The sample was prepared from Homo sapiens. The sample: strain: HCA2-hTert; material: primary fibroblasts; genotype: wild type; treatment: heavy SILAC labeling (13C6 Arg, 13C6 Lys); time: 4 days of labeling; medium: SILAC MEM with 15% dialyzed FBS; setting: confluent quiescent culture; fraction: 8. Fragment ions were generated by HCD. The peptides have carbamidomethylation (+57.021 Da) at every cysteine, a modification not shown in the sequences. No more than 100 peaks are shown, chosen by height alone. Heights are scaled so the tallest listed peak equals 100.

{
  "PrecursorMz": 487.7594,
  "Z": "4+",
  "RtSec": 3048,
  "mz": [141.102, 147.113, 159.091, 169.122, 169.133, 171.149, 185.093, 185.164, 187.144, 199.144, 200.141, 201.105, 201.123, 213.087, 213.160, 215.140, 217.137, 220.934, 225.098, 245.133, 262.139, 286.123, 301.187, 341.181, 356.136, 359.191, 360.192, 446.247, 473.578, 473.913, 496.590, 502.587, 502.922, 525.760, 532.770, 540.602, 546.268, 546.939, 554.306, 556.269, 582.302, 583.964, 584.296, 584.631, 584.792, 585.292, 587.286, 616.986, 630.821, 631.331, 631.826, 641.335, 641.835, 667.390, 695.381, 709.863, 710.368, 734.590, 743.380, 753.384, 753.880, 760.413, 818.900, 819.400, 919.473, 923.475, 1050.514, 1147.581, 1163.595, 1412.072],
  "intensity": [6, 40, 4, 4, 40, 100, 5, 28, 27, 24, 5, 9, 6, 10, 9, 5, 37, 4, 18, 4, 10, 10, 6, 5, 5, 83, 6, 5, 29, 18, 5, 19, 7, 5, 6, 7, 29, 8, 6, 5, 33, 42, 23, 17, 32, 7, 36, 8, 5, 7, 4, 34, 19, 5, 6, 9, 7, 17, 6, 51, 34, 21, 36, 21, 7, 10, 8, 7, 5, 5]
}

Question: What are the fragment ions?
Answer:
147.113,y1
262.139,y2
359.191,y3
587.286,y5
743.380,y7
584.792,y11²⁺
641.335,y12²⁺
709.863,y13²⁺
473.578,y13³⁺
753.384,y14²⁺
502.587,y14³⁺
818.900,y15²⁺
546.268,y15³⁺
583.964,y16³⁺
616.986,y17³⁺
199.144,b2
341.181,y3-H2O
171.149,a2
185.093,internal PD-CO
185.164,internal VL-CO
213.087,internal PD
213.160,internal VL
217.137,internal LM-CO
225.098,internal SH
245.133,internal LM
356.136,internal MSH
360.192,y3 M+1
473.913,y13³⁺ M+1
502.922,y14³⁺ M+1
584.296,y16³⁺ M+1
584.631,y16³⁺ M+2
585.292,y11²⁺ M+1
641.835,y12²⁺ M+1
710.368,y13²⁺ M+1
753.880,y14²⁺ M+1
819.400,y15²⁺ M+1

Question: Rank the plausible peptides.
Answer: VVLMSHLGRPDGVPMPDK
Match confidence: 99%

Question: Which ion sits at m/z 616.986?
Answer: The ion at m/z 616.986 is y17³⁺, corresponding to the last 17 residues (VLMSHLGRPDGVPMPDK), charge 3+.

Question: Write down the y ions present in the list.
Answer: y1, y2, y3, y5, y7, y11, y12, y13, y14, y15, y16 and y17.

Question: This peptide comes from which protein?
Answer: Phosphoglycerate kinase 1 (PGK1, P00558), residues 58 to 75 (shared; other genes: 1).

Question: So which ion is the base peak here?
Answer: Identity of m/z 171.149: a2 - the first 2 residues (VV), charge 1+, minus CO.